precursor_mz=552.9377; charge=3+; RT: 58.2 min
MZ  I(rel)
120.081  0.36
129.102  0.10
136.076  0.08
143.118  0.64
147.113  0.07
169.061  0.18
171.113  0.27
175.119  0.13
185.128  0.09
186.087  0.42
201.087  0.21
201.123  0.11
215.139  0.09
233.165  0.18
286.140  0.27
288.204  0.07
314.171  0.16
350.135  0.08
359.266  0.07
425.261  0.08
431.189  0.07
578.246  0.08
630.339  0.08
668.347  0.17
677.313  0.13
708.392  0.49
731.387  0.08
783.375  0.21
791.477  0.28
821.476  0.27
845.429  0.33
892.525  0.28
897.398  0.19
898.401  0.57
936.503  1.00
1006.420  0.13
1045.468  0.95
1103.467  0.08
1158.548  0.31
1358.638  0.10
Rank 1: GQIAELFDDNEHIR
Confidence: confident
Mods: none | Theoretical neutral mass: 1655.7903 Da | Error: +0.6 ppm | Intensity explained: 39% | Bonds covered: 10 of 13 | Precursor neutral mass: 1655.791 Da | Peptide ends: one end was not made by the enzyme
Assigned peaks: 120.08 [imm(F)] | 169.06 [b2-NH3] | 175.12 [y1] | 186.09 [b2] | 288.20 [y2] | 314.17 [internal-IAE] | 425.26 [y3] | 668.35 [y5] | 783.38 [y6] | 898.40 [y7] | 1045.47 [y8] | 1158.55 [y9] | 1358.64 [y11]

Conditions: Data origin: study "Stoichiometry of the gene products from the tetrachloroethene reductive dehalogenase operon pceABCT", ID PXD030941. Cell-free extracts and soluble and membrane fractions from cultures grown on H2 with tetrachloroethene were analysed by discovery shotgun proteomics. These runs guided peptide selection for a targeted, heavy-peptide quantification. Protease: trypsin. What were the spectra measured on? Orbitrap Exploris 480.